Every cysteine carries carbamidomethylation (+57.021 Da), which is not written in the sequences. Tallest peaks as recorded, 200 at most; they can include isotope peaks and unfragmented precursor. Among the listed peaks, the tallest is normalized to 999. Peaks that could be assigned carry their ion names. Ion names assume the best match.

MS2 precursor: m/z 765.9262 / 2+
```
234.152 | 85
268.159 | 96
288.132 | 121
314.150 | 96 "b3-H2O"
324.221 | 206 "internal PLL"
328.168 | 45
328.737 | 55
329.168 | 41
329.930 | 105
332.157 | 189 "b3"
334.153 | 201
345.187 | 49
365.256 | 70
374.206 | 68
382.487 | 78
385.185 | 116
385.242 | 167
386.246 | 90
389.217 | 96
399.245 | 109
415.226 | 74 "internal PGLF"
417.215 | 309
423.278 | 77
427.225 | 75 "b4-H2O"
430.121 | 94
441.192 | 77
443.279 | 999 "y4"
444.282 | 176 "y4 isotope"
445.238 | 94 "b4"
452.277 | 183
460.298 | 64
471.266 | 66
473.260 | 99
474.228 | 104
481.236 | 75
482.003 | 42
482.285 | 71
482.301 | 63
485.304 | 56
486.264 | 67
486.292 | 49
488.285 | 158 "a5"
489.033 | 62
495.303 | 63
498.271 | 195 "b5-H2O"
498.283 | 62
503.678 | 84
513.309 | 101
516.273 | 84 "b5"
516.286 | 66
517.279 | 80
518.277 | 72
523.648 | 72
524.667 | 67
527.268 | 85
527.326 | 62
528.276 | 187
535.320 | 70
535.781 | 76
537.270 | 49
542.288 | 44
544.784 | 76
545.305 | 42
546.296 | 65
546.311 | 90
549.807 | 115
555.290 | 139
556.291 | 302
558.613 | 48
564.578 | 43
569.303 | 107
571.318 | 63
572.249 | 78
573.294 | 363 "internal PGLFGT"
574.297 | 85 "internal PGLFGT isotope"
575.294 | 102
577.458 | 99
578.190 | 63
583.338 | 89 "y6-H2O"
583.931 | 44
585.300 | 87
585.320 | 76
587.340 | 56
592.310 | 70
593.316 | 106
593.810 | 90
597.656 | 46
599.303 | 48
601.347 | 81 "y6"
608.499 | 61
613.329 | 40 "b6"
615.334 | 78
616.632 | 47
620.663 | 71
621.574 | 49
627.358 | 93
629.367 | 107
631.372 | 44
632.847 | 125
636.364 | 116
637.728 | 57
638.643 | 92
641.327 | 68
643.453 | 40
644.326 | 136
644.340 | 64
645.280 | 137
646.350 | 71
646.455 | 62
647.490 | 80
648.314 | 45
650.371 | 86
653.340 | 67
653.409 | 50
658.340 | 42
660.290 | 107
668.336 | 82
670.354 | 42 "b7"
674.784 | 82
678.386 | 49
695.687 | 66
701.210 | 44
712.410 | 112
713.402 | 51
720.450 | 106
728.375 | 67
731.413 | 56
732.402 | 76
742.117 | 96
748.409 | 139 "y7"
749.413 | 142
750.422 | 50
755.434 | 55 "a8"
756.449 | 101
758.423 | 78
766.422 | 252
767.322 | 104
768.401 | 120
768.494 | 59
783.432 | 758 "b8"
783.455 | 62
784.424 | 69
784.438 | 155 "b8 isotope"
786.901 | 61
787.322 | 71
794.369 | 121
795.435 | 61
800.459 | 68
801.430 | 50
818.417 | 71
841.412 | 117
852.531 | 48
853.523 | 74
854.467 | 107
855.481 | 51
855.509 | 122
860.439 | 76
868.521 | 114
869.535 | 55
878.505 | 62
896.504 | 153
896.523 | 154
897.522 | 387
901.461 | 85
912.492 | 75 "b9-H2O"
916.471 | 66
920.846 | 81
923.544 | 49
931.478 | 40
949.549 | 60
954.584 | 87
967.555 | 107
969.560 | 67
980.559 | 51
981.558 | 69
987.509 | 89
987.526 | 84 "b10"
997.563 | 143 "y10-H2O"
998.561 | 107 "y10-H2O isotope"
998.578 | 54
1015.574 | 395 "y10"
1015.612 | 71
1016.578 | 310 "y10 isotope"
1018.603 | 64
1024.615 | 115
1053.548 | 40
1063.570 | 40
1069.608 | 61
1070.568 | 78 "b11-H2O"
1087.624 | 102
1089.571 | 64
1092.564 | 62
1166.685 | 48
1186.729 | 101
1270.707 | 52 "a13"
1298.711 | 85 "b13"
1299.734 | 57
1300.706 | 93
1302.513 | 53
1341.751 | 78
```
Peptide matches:
1) VMTIAPGLFGTPLLT | 0.99
Theoretical neutral mass: 1529.8527 Da
Precursor mass error: -9.7 ppm
Explained intensity: 28%
Backbone bonds with an ion: 10 of 14
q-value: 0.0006
Precursor neutral mass: 1529.838 Da

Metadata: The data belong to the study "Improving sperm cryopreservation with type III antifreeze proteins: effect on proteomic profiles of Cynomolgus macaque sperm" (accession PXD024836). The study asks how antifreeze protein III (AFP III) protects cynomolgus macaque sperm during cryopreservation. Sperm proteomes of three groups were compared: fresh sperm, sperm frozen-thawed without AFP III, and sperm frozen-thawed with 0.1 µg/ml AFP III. Sample conditions: organism: Macaca fascicularis; material: sperm. Digestion of the proteins employed trypsin. The instrument was timsTOF Pro.